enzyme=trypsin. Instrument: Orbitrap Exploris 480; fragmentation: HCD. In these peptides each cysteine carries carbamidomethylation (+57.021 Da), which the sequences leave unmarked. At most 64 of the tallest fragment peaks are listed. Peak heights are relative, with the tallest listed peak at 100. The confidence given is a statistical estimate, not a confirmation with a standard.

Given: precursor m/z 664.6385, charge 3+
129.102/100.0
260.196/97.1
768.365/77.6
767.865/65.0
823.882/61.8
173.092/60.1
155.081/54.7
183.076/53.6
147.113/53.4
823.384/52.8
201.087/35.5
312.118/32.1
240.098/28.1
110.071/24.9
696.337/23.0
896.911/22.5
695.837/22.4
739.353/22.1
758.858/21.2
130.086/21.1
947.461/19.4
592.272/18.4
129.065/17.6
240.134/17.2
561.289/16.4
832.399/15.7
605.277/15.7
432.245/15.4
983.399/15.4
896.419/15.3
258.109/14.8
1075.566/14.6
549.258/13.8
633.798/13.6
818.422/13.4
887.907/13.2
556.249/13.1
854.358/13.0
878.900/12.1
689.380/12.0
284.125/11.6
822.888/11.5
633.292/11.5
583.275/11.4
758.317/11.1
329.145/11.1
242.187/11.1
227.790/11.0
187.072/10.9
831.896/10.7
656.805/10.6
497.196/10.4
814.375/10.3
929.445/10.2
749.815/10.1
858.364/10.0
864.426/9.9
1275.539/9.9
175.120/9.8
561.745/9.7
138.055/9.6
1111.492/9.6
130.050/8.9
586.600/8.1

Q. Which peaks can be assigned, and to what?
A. {"129.10": "y1-H2O+", "130.09": "y1-NH3+", "147.11": "y1+", "173.09": "a2+", "183.08": "b2-H2O+", "187.07": "GE internal", "201.09": "b2+", "240.10": "EQ-H2O internal", "242.19": "y2-H2O+", "258.11": "EQ internal", "260.20": "y2+", "312.12": "b3-H2O+", "329.15": "AEQ internal", "432.25": "y4+", "497.20": "b5-H2O+", "561.29": "y5+", "689.38": "y6+", "695.84": "y12++", "696.34": "y12++ iso1", "739.35": "y13++", "758.86": "y14-H2O++", "767.87": "y14++", "768.37": "y14++ iso1", "818.42": "y7+", "822.89": "y15-H2O++", "823.38": "y15-NH3++", "823.88": "y15-NH3++ iso1", "831.90": "y15++", "832.40": "y15++ iso1", "887.91": "y16-NH3++", "896.42": "y16++", "929.45": "y8-H2O+", "947.46": "y8+", "1075.57": "y9+"}

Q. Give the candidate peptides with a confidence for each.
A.
1) EAEQGSGEEKEEKEGDLK - 0.99